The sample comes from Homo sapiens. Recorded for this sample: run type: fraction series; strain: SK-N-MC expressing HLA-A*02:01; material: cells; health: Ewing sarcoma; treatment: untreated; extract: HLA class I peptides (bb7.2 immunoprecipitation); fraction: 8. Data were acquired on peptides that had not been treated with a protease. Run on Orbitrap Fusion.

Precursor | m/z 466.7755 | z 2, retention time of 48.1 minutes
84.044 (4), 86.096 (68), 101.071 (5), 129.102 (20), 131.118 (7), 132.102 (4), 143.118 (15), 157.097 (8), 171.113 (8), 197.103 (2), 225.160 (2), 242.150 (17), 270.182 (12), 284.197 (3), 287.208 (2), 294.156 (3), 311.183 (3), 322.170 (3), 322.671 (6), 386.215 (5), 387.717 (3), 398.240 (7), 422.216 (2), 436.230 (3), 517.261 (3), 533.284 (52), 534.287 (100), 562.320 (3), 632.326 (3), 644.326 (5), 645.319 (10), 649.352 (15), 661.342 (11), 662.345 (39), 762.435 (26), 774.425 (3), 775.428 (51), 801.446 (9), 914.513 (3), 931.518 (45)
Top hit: GLLSKSSQI
Confidence: firm
Mods: none | Formula: C40H73N11O14 | Calculated monoisotopic mass: 931.5338 Da | Explained intensity: 30% | Bond coverage: 4 of 8 | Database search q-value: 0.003 | Organism: Homo sapiens | Order taken from the database: G1-L2, K5-Q8
Peaks accounted for:
132.102  y1
562.320  y5
649.352  y6
762.435  y7
171.113  b2
284.197  b3
801.446  b8
242.150  y2-H2O
632.326  y6-NH3
143.118  a2
84.044  immonium Q-NH3
86.096  immonium L/I
101.071  immonium Q
Likely co-fragmented peptide: GVIQPGRGF [z=2] - b2 157.097, b3 270.182, b4 398.240, y4 436.230, y5 533.284, y6 661.342, y7 774.425